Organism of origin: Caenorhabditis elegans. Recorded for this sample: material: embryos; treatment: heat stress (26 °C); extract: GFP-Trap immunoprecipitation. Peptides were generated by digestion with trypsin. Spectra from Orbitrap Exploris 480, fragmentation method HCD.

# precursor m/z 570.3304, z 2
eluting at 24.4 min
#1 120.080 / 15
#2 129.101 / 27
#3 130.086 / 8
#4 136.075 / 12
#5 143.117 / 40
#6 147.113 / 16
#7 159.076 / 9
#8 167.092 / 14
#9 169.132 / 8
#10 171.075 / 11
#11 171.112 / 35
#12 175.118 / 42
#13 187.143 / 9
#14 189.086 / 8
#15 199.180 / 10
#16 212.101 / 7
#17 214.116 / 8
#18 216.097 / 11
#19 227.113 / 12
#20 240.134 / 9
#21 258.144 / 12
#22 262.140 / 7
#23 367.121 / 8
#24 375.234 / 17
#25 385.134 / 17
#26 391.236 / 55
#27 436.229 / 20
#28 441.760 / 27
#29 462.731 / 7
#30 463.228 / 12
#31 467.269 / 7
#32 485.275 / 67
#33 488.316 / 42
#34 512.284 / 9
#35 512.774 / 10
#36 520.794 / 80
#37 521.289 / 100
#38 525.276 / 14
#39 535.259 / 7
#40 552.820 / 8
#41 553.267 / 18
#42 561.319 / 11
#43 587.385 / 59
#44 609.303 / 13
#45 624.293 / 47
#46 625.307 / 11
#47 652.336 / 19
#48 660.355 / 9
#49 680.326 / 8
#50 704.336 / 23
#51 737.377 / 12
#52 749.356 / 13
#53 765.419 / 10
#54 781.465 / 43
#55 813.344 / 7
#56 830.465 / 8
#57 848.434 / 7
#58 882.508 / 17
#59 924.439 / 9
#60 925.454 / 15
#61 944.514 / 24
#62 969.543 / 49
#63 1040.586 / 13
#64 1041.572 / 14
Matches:
1) VASTH[+57.0215]VLSLR (confidence 90%)
Mods: carbamidomethylation on H5
Elemental formula: C49H86N16O15
Calculated mass: 1138.6459 Da
Precursor mass error: +0.3 ppm
Source protein: Vitellogenin-6 (vit-6, P18948)
Measured neutral mass: 1138.646 Da
Fragment ions: 175.12 y1, 375.23 y3, 488.32 y4, 587.39 y5, 781.47 y6, 391.24 y6^2, 882.51 y7, 441.76 y7^2, 969.54 y8, 485.28 y8^2, 1040.59 y9, 520.79 y9^2, 171.11 b2, 258.14 b3, 553.27 b5, 652.34 b6, 765.42 b7, 512.28 y9-NH3^2, 240.13 b3-H2O, 535.26 b5-H2O, 143.12 a2, 525.28 a5, 561.32 precursor-H2O^2, 159.08 internal AS, 171.08 internal ST-H2O, 189.09 internal ST